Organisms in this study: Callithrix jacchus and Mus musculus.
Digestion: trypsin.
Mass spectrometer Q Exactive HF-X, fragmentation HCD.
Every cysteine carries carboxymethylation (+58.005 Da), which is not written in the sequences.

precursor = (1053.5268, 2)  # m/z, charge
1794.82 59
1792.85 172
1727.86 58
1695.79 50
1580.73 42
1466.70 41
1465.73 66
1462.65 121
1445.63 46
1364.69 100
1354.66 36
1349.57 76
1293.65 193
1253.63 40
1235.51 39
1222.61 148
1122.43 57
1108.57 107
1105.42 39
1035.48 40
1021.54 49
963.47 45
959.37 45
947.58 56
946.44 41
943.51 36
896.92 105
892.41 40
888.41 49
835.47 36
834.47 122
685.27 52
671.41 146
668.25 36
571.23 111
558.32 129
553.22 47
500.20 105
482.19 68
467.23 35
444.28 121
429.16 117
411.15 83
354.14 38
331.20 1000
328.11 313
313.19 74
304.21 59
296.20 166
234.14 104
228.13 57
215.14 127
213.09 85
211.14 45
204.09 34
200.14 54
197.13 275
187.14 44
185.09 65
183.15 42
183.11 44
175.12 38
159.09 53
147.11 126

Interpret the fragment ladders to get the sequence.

The precursor m/z of 1053.5268 at charge 2+ translates to a neutral mass of 2105.039 Da.

y-ion series, C-terminus onward, starting at 19.018 (water plus a proton):
y1 147.11: +128.09 = K
y2 234.14: +87.03 = S
y3 331.20: +97.06 = P
y4 444.28: +113.08 = L/I
y5 558.32: +114.04 = N
y6 671.41: +113.09 = L/I
y7 834.47: +163.06 = Y
y9 1108.57: +274.10 = a gap that fits C(+58.01) + L/I, or H + H (order open)
y10 1222.61: +114.04 = N
y11 1293.65: +71.04 = A
y12 1364.69: +71.04 = A
y13 1465.73: +101.04 = T
y15 1695.79: +230.06 = a mass that would fit D + D
y16 1792.85: +97.06 = P
Subtracting the last y ion from MH+: 313.20 = a stretch of undetermined residues

So far the sequence reads [gap 313.20]P[gap 230.06]TAAN[gap 274.10]YLNLPSK, with masses in place of the unread parts. L = Leu or Ile.

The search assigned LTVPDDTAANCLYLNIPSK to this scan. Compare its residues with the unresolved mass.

313.20 Da is LTV, whose residues add up to 313.200.
230.06 Da is DD, whose residues add up to 230.054.
274.10 Da is C(cm)L, whose residues add up to 274.099.
The whole peptide comes to 2105.035 Da, against 2105.039 measured.

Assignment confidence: secure, 99%
Ions assigned: 147.11 y1+, 183.15 int. IP-CO, 185.09 int. PS, 187.14 a2+, 197.13 b2-H2O+, 200.14 int. LN-CO, 211.14 int. IP, 213.09 int. PD, 215.14 b2+, 228.13 int. LN, 234.14 y2+, 296.20 b3-H2O+, 313.19 y3-H2O+, 328.11 int. PDD, 331.20 y3+, 429.16 int. PDDT, 444.28 y4+, 500.20 int. PDDTA, 558.32 y5+, 571.23 int. PDDTAA, 671.41 y6+, 834.47 y7+, 888.41 y16-NH3++, 896.92 y16++, 1108.57 y9+, 1222.61 y10+, 1293.65 y11+, 1364.69 y12+, 1465.73 y13+, 1695.79 y15+, 1792.85 y16+